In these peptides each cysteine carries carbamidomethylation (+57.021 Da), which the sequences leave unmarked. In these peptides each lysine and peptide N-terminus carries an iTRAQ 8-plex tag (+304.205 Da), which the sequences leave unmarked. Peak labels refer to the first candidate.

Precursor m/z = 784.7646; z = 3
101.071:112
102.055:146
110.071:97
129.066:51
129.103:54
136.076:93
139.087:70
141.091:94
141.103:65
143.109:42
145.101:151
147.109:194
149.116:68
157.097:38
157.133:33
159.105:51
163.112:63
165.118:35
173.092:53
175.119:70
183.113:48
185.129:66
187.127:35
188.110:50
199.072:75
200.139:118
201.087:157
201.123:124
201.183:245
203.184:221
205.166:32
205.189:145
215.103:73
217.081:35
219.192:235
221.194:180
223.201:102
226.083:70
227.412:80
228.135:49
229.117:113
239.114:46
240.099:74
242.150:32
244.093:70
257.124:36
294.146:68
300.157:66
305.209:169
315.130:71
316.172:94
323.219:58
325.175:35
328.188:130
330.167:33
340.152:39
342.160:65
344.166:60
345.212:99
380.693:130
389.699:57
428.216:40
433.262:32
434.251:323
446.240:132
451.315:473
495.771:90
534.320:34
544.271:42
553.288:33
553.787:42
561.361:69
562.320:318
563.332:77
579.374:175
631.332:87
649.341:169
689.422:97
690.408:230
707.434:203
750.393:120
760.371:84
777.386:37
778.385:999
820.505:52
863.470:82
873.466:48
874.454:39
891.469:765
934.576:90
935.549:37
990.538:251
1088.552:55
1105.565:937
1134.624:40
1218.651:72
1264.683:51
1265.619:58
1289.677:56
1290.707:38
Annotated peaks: y1 (451.315) | y2 (579.374) | y3 (707.434) | y4 (820.505) | y5 (934.576) | y7 (1134.624) | b1 (434.251) | b2 (562.320) | b3 (649.341) | b4 (778.385) | b5 (891.469) | b6 (990.538) | b7 (1105.565) | b8 (1218.651) | b9 (1289.677) | y2-H2O (561.361) | y3-H2O (689.422) | y3-NH3 (690.408) | b3-H2O (631.332) | b4-H2O (760.371) | b5-H2O (873.466) | b5-NH3 (874.454) | b7-NH3 (1088.552) | a2 (534.320) | a4 (750.393) | a5 (863.470) | int. LA-CO (157.133) | int. AE-CO (173.092) | int. LA (185.129) | int. SE-H2O (199.072) | int. NI-CO (200.139) | int. AE (201.087) | int. DL-CO (201.123) | int. VD (215.103) | int. SE (217.081) | int. EN-H2O (226.083) | int. NI (228.135) | int. DL (229.117) | int. IQ (242.150) | int. EN (244.093) | int. QQ (257.124) | int. DLA (300.157) | int. AEN (315.130) | int. LVD (328.188) | int. SEL (330.167) | imm(Q) (101.071) | imm(E) (102.055) | tag ion (305.209)
Candidate sequences:
1) EQSELVDLAENIQQK (confident)
Elemental formula: C87[13C]14H170N26[15N]2O35
Monoisotopic mass: 2351.2794 Da
Order taken from the database: none

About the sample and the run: Species of origin: Capra hircus. Sample details: strain: Anhui white goat; material: ovary; itraq mix: prepubertal and pubertal ovaries. Protease: trypsin. Source instrument: Q Exactive HF.